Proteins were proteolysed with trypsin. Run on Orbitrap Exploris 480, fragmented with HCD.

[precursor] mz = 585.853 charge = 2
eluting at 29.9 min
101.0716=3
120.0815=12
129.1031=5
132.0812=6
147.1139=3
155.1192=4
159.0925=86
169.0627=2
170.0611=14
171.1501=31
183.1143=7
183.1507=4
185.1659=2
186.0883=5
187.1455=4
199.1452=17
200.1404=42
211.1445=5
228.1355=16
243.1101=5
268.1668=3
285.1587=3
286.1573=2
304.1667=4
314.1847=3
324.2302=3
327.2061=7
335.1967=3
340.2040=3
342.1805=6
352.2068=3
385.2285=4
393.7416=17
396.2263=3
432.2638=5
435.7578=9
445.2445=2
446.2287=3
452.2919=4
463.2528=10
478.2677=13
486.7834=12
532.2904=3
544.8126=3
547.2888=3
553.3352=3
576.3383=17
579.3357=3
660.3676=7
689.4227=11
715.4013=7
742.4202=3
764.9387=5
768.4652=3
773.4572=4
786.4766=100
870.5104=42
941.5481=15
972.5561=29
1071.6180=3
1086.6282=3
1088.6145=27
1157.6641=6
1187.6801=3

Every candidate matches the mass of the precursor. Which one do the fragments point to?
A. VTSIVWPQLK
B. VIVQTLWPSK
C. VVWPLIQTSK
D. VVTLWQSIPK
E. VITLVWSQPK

Result: C, VVWPLIQTSK. Matches among the b and y ions: 2 for A, 2 for B, 12 for C, 5 for D and 2 for E.

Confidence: 0.99
Assigned peaks: 147.1139 is y1, 335.1967 is y3, 463.2528 is y4, 576.3383 is y5, 689.4227 is y6, 786.4766 is y7, 393.7416 is y7^2+, 972.5561 is y8, 486.7834 is y8^2+, 1071.6180 is y9, 199.1452 is b2, 385.2285 is b3, 129.1031 is y1-H2O, 445.2445 is y4-H2O, 446.2287 is y4-NH3, 768.4652 is y7-H2O, 478.2677 is y8-NH3^2+, 171.1501 is a2, 183.1507 is internal PL-CO, 211.1445 is internal PL, 286.1573 is internal VW, 324.2302 is internal PLI, 452.2919 is internal PLIQ, 553.3352 is internal PLIQT, 101.0716 is Imm-Q, 159.0925 is Imm-W
Likely co-fragmented peptide: NLVGQGVFAPLIDREK [z=3] - 228.1355 is b2, 327.2061 is b3, 547.2888 is y4, 660.3676 is y5, 773.4572 is y6, 870.5104 is y7, 941.5481 is y8, 1088.6145 is y9, 1187.6801 is y10